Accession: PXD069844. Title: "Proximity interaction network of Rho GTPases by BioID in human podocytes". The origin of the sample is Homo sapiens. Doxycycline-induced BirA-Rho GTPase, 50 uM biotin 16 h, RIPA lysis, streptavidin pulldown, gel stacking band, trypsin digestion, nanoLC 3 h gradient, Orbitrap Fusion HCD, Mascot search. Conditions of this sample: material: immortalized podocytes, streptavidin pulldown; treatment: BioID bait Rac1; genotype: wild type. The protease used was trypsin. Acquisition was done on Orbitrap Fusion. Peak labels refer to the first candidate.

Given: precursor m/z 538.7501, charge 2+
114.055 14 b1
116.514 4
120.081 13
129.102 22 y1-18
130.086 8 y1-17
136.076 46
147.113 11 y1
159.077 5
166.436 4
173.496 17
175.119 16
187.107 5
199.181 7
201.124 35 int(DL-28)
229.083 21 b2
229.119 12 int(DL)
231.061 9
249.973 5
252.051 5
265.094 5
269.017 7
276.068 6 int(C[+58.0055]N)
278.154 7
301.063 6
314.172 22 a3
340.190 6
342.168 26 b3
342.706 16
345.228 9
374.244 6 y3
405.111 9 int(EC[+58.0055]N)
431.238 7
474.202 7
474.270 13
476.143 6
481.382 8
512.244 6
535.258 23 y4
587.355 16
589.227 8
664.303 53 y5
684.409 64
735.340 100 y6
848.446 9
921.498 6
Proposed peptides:
  [+42.0106]-ADLAEC[+58.0055]NIK	0.99
Modified residues: acetylation on the N-terminus and carboxymethylation on C6
Monoisotopic mass: 1075.4856 Da
Precursor mass error: +0.1 ppm
Explained intensity: 52%
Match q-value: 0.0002
Protein match: Kinesin-1 heavy chain (KIF5B, P33176)
Neutral mass: 1075.486 Da
Order not fixed by the main ion series: N7-I8